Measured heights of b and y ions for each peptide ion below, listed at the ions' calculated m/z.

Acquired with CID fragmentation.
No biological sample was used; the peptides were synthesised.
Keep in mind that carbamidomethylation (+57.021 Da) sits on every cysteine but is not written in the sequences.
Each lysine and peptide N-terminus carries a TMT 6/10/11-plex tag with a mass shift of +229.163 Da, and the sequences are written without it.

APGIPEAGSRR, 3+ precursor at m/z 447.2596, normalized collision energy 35
175.1190, 14 <y1>
238.1404, 2 <y4^2>
273.6590, 85 <y5^2>
301.2073, 20 <b1>
338.1803, 1 <y6^2>
386.7067, 95 <y7^2>
398.2601, 2 <b2>
418.2521, 7 <y3>
455.2816, 31 <b3>
471.7594, 1 <y9^2>
475.2736, 12 <y4>
520.2858, 26 <y10^2>
546.3107, 12 <y5>
568.3656, 100 <b4>
583.3300, 21 <b10^2>
675.3533, 4 <y6>
772.4060, 6 <y7>
794.4610, 21 <b6>
865.4981, 1 <b7>

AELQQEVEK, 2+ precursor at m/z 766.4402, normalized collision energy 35
301.2073, 24 <b1>
376.2757, 78 <y1>
430.2499, 100 <b2>
431.2476, 10 <y5^2>
505.3183, 63 <y2>
543.3340, 61 <b3>
604.3867, 85 <y3>
671.3926, 76 <b4>
733.4293, 54 <y4>
799.4511, 42 <b5>
861.4879, 53 <y5>
928.4937, 85 <b6>
989.5465, 47 <y6>
1027.5621, 51 <b7>
1102.6306, 67 <y7>
1156.6047, 69 <b8>
1231.6731, 38 <y8>

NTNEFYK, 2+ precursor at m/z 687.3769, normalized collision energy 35
344.2131, 50 <b1>
376.2757, 93 <y1>
445.2608, 27 <b2>
515.7740, 23 <y6^2>
539.3391, 73 <y2>
559.3038, 54 <b3>
815.4501, 100 <y4>
835.4147, 58 <b5>
929.4930, 37 <y5>
998.4781, 39 <b6>
1030.5406, 52 <y6>

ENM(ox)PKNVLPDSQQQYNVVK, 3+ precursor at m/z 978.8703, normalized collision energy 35
376.2757, 27 <y1>
473.2557, 9 <b2>
475.3441, 36 <y2>
574.4125, 9 <y3>
594.8260, 9 <b6^2>
644.3602, 45 <b7^2>
688.4555, 36 <y4>
700.9022, 100 <b8^2>
767.9068, 36 <y11^2>
806.9421, 100 <b10^2>
824.4488, 9 <y12^2>
851.5188, 27 <y5>
914.4874, 27 <b12^2>
1042.5460, 36 <b14^2>
1107.6360, 9 <y7>
1124.0776, 27 <b15^2>
1158.1598, 27 <y16^2>
1181.0991, 18 <b16^2>
1230.6333, 27 <b17^2>
1235.6946, 9 <y8>
1280.1675, 64 <b18^2>
1288.6990, 9 <y18^2>
1322.7266, 64 <y9>
1400.7972, 27 <b8>
1437.7535, 9 <y10>
1534.8063, 55 <y11>
1647.8904, 9 <y12>

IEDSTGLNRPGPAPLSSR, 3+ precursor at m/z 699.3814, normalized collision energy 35
262.1510, 1 <y2>
280.1635, 2 <y5^2>
315.6821, 5 <y6^2>
343.2543, 9 <b1>
349.1830, 2 <y3>
364.2085, 1 <y7^2>
441.2456, 6 <y9^2>
462.2671, 1 <y4>
472.2969, 13 <b2>
519.2961, 4 <y10^2>
559.3198, 14 <y5>
587.3238, 74 <b3>
608.3302, 56 <b9^2>
630.3569, 3 <y6>
632.8597, 2 <y12^2>
656.8566, 5 <b10^2>
661.3704, 6 <y13^2>
674.3558, 10 <b4>
685.3673, 12 <b11^2>
711.8942, 4 <y14^2>
727.4097, 8 <y7>
733.8937, 5 <b12^2>
755.4102, 100 <y15^2>
769.4122, 40 <b13^2>
775.4035, 6 <b5>
784.4312, 9 <y8>
812.9237, 19 <y16^2>
817.9386, 2 <b14^2>
832.4250, 13 <b6>
874.4807, 23 <b15^2>
877.4450, 18 <y17^2>
881.4839, 73 <y9>
917.9966, 9 <b16^2>
945.5090, 13 <b7>
961.5127, 21 <b17^2>
1059.5520, 6 <b8>

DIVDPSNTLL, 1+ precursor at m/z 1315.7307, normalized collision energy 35
458.2812, 5 <b2>
557.3496, 9 <b3>
644.3614, 2 <y6>
672.3766, 100 <b4>
856.4614, 2 <b6>
970.5043, 7 <b7>
971.5408, 2 <y9>
1071.5520, 10 <b8>
1184.6360, 19 <b9>

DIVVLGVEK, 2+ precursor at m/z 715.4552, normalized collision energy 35
345.1971, 36 <b1>
376.2757, 27 <y1>
458.2812, 38 <b2>
505.3183, 30 <y2>
557.3496, 66 <b3>
604.3867, 18 <y3>
656.4180, 83 <b4>
661.4082, 100 <y4>
769.5021, 63 <b5>
774.4922, 71 <y5>
826.5236, 24 <b6>
873.5607, 59 <y6>
925.5920, 22 <b7>
972.6291, 45 <y7>
1054.6345, 19 <b8>
1085.7131, 24 <y8>

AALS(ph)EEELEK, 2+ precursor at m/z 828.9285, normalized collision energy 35
301.2073, 17 <b1>
372.2444, 16 <b2>
376.2757, 100 <y1>
485.3285, 20 <b3>
503.2687, 4 <y6^2>
505.3183, 19 <y2>
586.7679, 28 <y7^2>
618.4024, 25 <y3>
643.3099, 8 <y8^2>
652.3268, 8 <b4>
678.8285, 7 <y9^2>
747.4450, 21 <y4>
781.3694, 32 <b5>
876.4876, 19 <y5>
910.4120, 15 <b6>
1005.5302, 44 <y6>
1039.4546, 11 <b7>
1152.5387, 7 <b8>
1172.5286, 10 <y7>
1281.5813, 20 <b9>
1285.6125, 3 <y8>
1356.6497, 1 <y9>

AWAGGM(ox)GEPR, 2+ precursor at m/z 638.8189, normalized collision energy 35
272.1717, 100 <y2>
301.2073, 17 <b1>
401.2143, 1 <y3>
458.2358, 3 <y4>
487.2866, 15 <b2>
488.7189, 6 <y9^2>
558.3237, 13 <b3>
615.3452, 5 <b4>
662.2927, 2 <y6>
672.3667, 3 <b5>
719.3141, 9 <y7>
790.3512, 10 <y8>
819.4021, 5 <b6>
876.4235, 2 <b7>
976.4305, 15 <y9>
1005.4661, 85 <b8>
1102.5189, 3 <b9>

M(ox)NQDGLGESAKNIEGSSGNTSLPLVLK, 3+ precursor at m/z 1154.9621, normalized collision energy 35
376.2757, 9 <y1>
377.2056, 2 <b1>
489.3598, 9 <y2>
588.4282, 5 <y3>
701.5123, 2 <y4>
734.3340, 25 <b4>
791.3555, 1 <b5>
798.5651, 48 <y5>
803.4190, 4 <b11^2>
815.9643, 1 <y14^2>
860.4404, 6 <b12^2>
872.5063, 1 <y15^2>
904.4396, 3 <b6>
911.6491, 7 <y6>
916.9825, 6 <b13^2>
981.5038, 14 <b14^2>
998.6812, 11 <y7>
1010.0145, 5 <b15^2>
1053.5305, 3 <b16^2>
1090.5037, 14 <b8>
1097.0465, 1 <b17^2>
1099.7288, 9 <y8>
1108.1567, 9 <y17^2>
1125.5573, 4 <b18^2>
1143.6753, 6 <y18^2>
1177.5356, 3 <b9>
1182.5787, 2 <b19^2>
1187.1913, 17 <y19^2>
1213.7717, 4 <y9>
1233.1025, 9 <b20^2>
1251.7126, 2 <y20^2>
1270.7932, 8 <y10>
1276.6185, 9 <b21^2>
1280.2234, 5 <y21^2>
1333.1606, 14 <b22^2>
1336.7654, 3 <y22^2>
1357.8252, 11 <y11>
1365.2761, 100 <y23^2>
1422.7896, 5 <y24^2>
1438.2290, 2 <b24^2>
1444.8573, 3 <y12>
1486.8188, 4 <y25^2>
1487.7632, 14 <b25^2>
1501.8788, 18 <y13>
1543.8403, 13 <y26^2>
1605.8307, 2 <b11>
1630.9213, 7 <y14>
1744.0054, 3 <y15>
1832.9576, 1 <b13>
1858.0483, 3 <y16>